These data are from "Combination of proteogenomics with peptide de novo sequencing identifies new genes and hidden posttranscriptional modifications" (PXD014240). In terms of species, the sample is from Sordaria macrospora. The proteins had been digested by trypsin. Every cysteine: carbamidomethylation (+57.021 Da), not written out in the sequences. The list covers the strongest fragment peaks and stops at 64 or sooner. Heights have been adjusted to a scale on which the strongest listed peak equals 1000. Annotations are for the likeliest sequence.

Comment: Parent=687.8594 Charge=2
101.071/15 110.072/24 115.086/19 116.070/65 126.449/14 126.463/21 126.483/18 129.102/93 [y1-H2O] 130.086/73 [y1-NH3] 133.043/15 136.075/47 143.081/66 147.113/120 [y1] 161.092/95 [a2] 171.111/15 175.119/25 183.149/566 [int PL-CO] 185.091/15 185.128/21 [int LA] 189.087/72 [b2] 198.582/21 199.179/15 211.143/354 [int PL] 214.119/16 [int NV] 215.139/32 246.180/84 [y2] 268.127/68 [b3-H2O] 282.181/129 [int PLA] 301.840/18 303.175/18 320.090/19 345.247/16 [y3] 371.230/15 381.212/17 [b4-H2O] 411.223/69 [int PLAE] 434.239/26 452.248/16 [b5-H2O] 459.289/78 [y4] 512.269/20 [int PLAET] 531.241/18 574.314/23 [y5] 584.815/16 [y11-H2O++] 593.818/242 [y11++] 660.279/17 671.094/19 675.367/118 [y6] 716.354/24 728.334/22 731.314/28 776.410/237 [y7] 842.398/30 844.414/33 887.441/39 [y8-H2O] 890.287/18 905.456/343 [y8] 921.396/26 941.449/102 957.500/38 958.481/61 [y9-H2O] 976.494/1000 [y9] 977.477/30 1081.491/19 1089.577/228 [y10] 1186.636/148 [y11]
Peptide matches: {"STPLAETTDNVVK": 0.99}
Bond coverage: 11 of 12 | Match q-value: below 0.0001 | Precursor neutral mass: 1373.704 Da